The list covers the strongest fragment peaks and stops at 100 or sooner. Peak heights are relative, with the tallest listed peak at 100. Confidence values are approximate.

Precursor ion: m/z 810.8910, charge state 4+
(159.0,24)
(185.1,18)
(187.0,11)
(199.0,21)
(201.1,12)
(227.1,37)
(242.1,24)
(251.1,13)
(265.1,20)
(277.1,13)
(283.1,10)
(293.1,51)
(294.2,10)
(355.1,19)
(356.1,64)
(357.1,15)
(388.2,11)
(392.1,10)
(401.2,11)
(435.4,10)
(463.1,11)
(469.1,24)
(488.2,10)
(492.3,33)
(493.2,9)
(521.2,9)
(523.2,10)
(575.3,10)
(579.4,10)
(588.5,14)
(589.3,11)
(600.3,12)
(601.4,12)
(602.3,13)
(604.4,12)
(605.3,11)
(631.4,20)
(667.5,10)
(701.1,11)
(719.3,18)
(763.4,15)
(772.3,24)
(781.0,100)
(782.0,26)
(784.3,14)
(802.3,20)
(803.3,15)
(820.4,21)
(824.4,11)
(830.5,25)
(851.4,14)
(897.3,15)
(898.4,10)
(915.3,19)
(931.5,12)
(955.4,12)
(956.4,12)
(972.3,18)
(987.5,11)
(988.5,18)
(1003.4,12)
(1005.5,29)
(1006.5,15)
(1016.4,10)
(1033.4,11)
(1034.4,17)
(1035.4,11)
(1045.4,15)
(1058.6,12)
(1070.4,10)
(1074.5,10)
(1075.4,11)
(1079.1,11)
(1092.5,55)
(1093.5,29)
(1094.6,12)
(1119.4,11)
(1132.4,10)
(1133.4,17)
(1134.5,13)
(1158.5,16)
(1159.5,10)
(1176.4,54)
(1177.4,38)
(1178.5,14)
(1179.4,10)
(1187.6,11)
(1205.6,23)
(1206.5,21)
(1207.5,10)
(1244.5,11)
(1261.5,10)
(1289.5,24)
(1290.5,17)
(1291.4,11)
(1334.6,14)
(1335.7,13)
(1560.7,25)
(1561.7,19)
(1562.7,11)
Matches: {"MGEDMHTIGFGIYEVPEELSGQTNIHLSK[Label:13C(6)15N(2)]": "99%"}
Molecular formula: C135[13C]6H218N34[15N]2O47S2 | Calculated mass: 3239.5358 Da | Mass error: -0.3 ppm | Protein: Calpain-2 catalytic subunit (CAPN2, P17655) | Residues: 422-450 | Neutral mass: 3239.535 Da | Order taken from the database: M1-H6, Y13-E14, P16-E17, G21-Q22, S28-K29
Annotated peaks:
781.0: y14^2+
1092.5: y10
1176.4: b11
1177.4: b11 isotope
492.3: y4
1005.5: y9
1093.5: y10 isotope
1560.7: y14
830.5: y15^2+
1289.5: b12
242.1: y2
1205.6: y11
820.4: y7
1206.5: y11 isotope
802.3: b7
915.3: b8
355.1: y3
1561.7: y14 isotope
719.3: y6
988.5: y9-NH3
972.3: b9
1290.5: b12 isotope
1006.5: y9 isotope
897.3: b8-H2O
1334.6: y12
1335.7: y12 isotope
1119.4: b10
1075.4: b19^2+ or y10-NH3
701.1: b6
1187.6: y11-H2O
987.5: y9-H2O
605.3: y5
898.4: b8-H2O isotope
1261.5: b23^2+ or a12
493.2: y4 isotope

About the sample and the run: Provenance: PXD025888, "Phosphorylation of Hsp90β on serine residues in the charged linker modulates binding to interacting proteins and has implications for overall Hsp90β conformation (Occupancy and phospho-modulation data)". The sample under study is from Homo sapiens. The instrument in this experiment was Orbitrap Fusion. Fragment masses are of low resolution, good to about 0.5 m/z.